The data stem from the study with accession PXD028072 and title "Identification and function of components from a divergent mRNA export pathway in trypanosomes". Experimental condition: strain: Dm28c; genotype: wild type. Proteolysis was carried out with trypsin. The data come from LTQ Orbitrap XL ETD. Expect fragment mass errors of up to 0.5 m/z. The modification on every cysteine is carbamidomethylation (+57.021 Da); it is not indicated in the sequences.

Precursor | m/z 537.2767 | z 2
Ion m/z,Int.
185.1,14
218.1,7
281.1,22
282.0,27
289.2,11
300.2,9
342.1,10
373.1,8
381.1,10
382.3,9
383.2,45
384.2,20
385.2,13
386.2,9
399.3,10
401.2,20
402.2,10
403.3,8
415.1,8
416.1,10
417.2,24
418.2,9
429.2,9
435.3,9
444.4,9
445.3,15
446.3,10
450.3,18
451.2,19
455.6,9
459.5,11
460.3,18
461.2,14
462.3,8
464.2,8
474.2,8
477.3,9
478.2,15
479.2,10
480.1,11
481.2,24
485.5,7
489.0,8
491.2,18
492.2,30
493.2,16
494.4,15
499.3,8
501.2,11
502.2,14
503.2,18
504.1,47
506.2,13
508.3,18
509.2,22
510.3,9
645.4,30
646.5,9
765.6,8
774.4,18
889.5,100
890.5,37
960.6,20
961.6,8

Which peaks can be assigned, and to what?
y2 = 218.1, y3 = 289.2, y4 = 417.2, y6 = 645.4, y7 = 774.4, y8 = 889.5, y8^2+ = 445.3, y9 = 960.6, b2 = 185.1, b3 = 300.2, b4 = 429.2, a4 = 401.2, y4 isotope = 418.2, y6 isotope = 646.5, y8 isotope = 890.5, y9 isotope = 961.6

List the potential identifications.
LADEDIQAAK (near certain)